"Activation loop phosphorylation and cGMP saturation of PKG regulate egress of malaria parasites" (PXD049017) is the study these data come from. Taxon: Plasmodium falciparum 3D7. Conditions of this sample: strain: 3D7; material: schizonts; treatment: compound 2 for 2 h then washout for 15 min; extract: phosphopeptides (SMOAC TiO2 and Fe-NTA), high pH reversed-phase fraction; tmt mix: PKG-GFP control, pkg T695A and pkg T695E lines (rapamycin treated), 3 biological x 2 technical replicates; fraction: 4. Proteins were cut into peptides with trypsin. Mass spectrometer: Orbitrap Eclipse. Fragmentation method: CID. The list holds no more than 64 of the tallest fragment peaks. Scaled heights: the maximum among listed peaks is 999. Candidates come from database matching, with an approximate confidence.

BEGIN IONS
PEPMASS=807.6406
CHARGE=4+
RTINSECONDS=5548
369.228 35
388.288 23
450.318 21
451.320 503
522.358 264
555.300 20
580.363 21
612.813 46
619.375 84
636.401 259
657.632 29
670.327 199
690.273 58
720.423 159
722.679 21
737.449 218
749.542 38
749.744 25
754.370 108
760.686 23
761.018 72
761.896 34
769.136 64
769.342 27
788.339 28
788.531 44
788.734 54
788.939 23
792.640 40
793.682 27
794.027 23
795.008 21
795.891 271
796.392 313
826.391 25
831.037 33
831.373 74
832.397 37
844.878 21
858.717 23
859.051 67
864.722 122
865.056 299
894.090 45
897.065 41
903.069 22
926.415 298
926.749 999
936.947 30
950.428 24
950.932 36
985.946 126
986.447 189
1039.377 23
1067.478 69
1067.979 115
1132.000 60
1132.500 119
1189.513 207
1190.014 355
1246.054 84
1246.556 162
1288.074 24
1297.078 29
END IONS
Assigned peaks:
369.228 y4++
451.320 y1+
522.358 y2+
555.300 b6++
612.813 b7++
619.375 y3-NH3+
636.401 y3+
670.327 b8++
690.273 int PNAYED
720.423 y4-NH3+
737.449 y4+
754.370 b10++
761.896 y11-NH3++
795.891 b11-H3PO4++
796.392 b11-H3PO4++ iso1
844.878 b11++
950.428 b13++
950.932 b13++ iso1
985.946 b14++
986.447 b14++ iso1
1067.478 b15++
1067.979 b15++ iso1
1132.000 b16++
1132.500 b16++ iso1
1189.513 b17++
1190.014 b17++ iso1
1246.054 b18++
1246.556 b18++ iso1
1288.074 b19-NH3++
Peptide call: (tmtpro)-YQDRLEDDPAT(ph)PNAYEDITNAK(tmtpro)
ID confidence: 0.99
Calculated mass: 3226.5317 Da; Cleavages seen: 14 of 21; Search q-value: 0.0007; From protein: RNA-binding protein, putative (PF3D7_0927600, Q8I2N3); Species: Plasmodium falciparum; Observed mass: 3226.533 Da